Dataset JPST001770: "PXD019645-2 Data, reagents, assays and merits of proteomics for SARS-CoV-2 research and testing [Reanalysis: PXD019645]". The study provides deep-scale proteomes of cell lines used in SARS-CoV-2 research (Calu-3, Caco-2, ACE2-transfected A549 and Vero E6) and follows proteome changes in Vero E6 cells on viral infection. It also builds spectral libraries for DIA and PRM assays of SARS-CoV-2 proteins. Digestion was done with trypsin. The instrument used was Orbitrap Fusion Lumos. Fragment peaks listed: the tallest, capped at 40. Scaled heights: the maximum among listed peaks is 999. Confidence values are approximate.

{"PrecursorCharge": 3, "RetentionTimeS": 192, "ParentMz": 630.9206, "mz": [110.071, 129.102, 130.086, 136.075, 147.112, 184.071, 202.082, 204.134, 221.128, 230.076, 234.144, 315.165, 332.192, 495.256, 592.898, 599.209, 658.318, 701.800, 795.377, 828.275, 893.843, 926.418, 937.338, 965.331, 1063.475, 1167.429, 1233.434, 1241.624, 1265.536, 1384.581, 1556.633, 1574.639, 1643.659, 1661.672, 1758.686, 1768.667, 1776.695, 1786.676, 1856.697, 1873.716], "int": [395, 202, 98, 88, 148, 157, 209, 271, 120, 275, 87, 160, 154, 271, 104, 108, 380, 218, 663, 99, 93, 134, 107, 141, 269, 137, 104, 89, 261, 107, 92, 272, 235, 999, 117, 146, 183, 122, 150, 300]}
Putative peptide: NDSGDHSDHMHYYQGK - 99%
Modifications: none
Elemental formula: C78H107N25O29S
Error: +0.7 ppm
Matched intensity: 80%
Backbone bonds with an ion: 13 of 15
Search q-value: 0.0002
Neutral mass: 1889.740 Da
Assigned peaks: 1661.672 -> y14, 795.377 -> y6, 110.071 -> imm. H, 658.318 -> y5, 230.076 -> b2, 1574.639 -> y13, 204.134 -> y2, 495.256 -> y4, 1063.475 -> y8, 1265.536 -> y10, 1643.659 -> y14-H2O, 701.800 -> y11++, 202.082 -> a2, 129.102 -> y1-H2O, 1776.695 -> y15, 315.165 -> y3-NH3, 332.192 -> y3, 147.112 -> y1, 965.331 -> b9, 926.418 -> y7, 1758.686 -> y15-H2O, 1384.581 -> y11-H2O, 937.338 -> a9, 1233.434 -> b11, 828.275 -> b8, 130.086 -> y1-NH3, 1556.633 -> y13-H2O, 136.075 -> imm. Y